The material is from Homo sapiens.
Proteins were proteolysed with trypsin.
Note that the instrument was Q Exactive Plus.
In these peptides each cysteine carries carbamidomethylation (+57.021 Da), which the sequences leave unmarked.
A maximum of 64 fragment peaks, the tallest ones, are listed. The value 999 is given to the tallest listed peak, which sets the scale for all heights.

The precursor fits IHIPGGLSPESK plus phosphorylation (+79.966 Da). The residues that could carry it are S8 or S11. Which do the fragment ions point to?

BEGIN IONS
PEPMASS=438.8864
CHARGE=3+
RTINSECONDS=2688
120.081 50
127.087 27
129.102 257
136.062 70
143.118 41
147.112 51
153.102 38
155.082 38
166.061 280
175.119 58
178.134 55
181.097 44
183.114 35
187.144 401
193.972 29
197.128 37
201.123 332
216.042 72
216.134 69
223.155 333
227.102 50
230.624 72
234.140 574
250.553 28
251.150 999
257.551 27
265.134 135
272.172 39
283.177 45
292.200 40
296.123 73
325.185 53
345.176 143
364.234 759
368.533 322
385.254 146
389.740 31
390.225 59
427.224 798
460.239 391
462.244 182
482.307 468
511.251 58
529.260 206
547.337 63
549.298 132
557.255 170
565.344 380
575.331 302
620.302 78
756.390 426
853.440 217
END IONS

The position is S8, as in IHIPGGLS[Phospho]PESK. It is S8, and not S11, that fits y4++ at 230.624 and y4 at 460.239.

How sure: 99%
Peak identities: [(127.087, "internal PG-CO"), (129.102, "y1-H2O"), (147.112, "y1"), (155.082, "internal PG"), (216.134, "y2-H2O"), (223.155, "a2"), (227.102, "internal PE"), (230.624, "y4++"), (251.150, "b2"), (265.134, "y5-H3PO4++"), (325.185, "internal IPGG"), (345.176, "y3-H2O"), (364.234, "b3"), (427.224, "y9-H3PO4++"), (460.239, "y4"), (529.260, "y5-H3PO4"), (547.337, "a6"), (575.331, "b6"), (756.390, "y8-H3PO4"), (853.440, "y9-H3PO4")]